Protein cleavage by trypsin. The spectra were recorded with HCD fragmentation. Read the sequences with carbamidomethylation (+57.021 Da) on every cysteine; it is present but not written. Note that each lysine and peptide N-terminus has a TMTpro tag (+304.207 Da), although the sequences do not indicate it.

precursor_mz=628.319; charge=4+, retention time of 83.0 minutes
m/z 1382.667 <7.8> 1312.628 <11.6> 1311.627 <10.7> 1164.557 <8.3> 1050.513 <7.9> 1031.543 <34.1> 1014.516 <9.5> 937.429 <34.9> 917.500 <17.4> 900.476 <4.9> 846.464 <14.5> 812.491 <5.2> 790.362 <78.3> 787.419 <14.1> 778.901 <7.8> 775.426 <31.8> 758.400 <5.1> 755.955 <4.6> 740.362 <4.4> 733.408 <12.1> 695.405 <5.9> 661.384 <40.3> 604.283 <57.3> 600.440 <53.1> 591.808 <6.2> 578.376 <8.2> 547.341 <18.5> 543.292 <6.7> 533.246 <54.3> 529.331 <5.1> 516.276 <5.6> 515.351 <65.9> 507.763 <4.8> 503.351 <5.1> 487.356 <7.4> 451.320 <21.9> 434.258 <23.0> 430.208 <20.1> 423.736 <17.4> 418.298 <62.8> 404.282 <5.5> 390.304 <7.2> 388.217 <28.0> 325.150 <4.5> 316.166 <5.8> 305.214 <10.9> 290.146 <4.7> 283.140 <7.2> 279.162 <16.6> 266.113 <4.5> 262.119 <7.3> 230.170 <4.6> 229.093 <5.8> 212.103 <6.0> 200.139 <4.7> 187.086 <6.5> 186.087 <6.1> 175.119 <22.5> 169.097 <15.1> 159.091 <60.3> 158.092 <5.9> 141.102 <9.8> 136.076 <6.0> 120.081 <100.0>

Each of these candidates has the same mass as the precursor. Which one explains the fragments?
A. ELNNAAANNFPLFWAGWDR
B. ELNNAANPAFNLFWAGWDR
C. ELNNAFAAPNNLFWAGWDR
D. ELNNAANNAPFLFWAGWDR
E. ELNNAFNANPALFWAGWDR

Answer: B

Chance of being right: 0.99
Peak identities:
mz,ion
175.119,y1 +R
290.146,y2 +D
533.246,y4 +GW
604.283,y5 +A
790.362,y6 +W
937.429,y7 +F
1050.513,y8 +L
1164.557,y9 +N
1311.627,y10 +F
1382.667,y11 +A
740.362,y12++ +P
434.258,b1 +E
547.341,b2 +L
661.384,b3 +N
775.426,b4 +N
846.464,b5 +A
917.500,b6 +A
1031.543,b7 +N
158.092,y1-NH3
529.331,b2-H2O
758.400,b4-NH3
900.476,b6-NH3
1014.516,b7-NH3
141.102,PA-CO internal
169.097,PA internal
186.087,NA internal
212.103,NP internal
229.093,NN internal
262.119,FN internal
283.140,ANP internal
316.166,PAF internal
430.208,NPAF internal
543.292,PAFNL internal
120.081,immonium F
159.091,immonium W
305.214,tag ion
1312.628,y10 isotope